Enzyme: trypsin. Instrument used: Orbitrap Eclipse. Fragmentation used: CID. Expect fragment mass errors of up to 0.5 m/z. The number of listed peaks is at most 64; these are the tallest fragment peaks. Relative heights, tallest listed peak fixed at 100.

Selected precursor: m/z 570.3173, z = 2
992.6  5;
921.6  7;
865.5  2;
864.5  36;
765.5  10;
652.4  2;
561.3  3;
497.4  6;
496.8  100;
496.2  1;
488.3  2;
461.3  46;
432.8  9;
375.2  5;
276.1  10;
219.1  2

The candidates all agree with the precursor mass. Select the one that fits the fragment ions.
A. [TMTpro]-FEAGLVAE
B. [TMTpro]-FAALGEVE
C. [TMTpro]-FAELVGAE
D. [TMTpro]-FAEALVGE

C. Number of matched b and y ions: 5 for A, 2 for B, 9 for C and 3 for D.

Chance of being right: 99%
Peak assignments: 864.5: b5, 276.1: y3, 765.5: b4, 921.6: b6, 375.2: y4, 992.6: b7, 561.3: parent-H2O++, 652.4: b3, 219.1: y2, 488.3: y5, 865.5: b5 iso1